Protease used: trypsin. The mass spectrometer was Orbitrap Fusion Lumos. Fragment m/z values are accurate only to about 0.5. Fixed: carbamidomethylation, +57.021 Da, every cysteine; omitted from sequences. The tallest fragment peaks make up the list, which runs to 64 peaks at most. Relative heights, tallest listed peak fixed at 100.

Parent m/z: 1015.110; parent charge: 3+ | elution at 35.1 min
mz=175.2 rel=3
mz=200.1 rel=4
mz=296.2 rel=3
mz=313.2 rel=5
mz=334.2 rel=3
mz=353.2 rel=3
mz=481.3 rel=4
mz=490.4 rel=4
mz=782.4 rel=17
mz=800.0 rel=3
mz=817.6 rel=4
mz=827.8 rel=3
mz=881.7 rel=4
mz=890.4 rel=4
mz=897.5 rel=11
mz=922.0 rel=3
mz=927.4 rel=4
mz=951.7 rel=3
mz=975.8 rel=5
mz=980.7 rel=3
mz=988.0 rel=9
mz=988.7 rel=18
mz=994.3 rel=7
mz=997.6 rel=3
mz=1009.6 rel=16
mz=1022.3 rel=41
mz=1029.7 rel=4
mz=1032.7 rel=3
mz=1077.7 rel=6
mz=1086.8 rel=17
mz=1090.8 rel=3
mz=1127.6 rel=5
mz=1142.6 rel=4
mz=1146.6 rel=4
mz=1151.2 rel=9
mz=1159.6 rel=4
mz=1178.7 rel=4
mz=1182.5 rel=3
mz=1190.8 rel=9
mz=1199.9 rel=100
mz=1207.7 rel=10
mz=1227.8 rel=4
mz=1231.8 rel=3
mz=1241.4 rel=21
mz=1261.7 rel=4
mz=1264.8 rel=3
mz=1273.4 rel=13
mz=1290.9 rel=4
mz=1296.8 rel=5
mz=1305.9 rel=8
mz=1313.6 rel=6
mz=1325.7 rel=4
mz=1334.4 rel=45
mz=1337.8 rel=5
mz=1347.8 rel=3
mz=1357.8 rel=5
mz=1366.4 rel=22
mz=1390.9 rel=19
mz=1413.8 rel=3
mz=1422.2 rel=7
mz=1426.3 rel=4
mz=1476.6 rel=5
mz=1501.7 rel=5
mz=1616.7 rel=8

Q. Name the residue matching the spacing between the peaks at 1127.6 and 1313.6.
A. The step is 186.0; tryptophan (W) has residue mass 186.1 and matches it.

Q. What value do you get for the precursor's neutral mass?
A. From (m/z − 1.00728) × 3 we get 3042.308 Da.

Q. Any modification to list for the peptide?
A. Yes, report oxidation on M6.

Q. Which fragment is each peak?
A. 175.2: y1 | 490.4: y3 | 782.4: y5 | 897.5: y6 | 1127.6: y8 | 1313.6: y9 | 1476.6: y10 | 881.7: y12 2+ | 1022.3: y15 2+ | 1086.8: y16 2+ | 1151.2: y17 2+ | 1199.9: y18 2+ | 1273.4: y19 2+ | 1337.8: y20 2+ | 1366.4: y21 2+ | 200.1: b2 | 313.2: b3 | 1190.8: y18-H2O 2+ | 296.2: b3-NH3 | 353.2: b4-NH3 | 481.3: b5-H2O

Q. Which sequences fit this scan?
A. QAIGEM(+15.99)PEEPLAERYWDDDYEWER - 99%

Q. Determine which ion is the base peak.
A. The annotation at m/z 1199.9 is y18 2+, which stands for the last 18 residues (PEEPLAERYWDDDYEWER), charge 2+.

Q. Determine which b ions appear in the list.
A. b2 and b3.

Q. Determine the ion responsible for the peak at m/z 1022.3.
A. The peak at m/z 1022.3 comes from y15 2+, that is, the last 15 residues (PLAERYWDDDYEWER), charge 2+.